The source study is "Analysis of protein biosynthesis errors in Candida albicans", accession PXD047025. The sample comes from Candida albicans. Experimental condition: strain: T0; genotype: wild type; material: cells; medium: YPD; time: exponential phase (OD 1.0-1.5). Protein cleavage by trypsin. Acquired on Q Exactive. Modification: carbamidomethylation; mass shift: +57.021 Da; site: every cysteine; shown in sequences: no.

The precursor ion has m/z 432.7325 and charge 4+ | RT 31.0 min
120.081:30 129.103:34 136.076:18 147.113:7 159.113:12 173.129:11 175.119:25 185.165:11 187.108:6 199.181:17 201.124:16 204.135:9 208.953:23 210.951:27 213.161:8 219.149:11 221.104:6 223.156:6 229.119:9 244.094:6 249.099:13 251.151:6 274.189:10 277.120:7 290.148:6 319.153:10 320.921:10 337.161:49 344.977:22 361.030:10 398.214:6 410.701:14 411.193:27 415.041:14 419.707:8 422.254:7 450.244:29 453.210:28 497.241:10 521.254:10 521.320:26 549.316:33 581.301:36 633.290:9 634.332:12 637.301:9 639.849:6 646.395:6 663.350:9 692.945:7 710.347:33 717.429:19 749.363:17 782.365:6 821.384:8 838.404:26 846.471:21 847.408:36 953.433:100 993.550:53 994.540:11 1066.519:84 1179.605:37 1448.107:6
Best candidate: AQHIVILDQEKYDR
Certainty: firm, 99%
Also possible: n/a
Formula: C76H122N22O24 | Monoisotopic mass: 1726.9002 Da | Intensity explained: 55% | Backbone bonds with an ion: 11 of 13 | Organism: Candida albicans
Matched peaks: 136.076 imm Y, 175.119 y1, 185.165 int IV-CO, 201.124 int LD-CO, 213.161 int IV, 223.156 int HI-CO, 229.119 int LD, 244.094 int DQ, 251.151 int HI, 290.148 y2, 319.153 b3-H2O, 337.161 b3, 410.701 y6-H2O++, 411.193 y6-NH3++, 419.707 y6++, 422.254 a4, 450.244 b4, 453.210 y3, 521.320 a5, 549.316 b5, 581.301 y4, 710.347 y5, 821.384 y6-NH3, 838.404 y6, 953.433 y7, 1066.519 y8, 1179.605 y9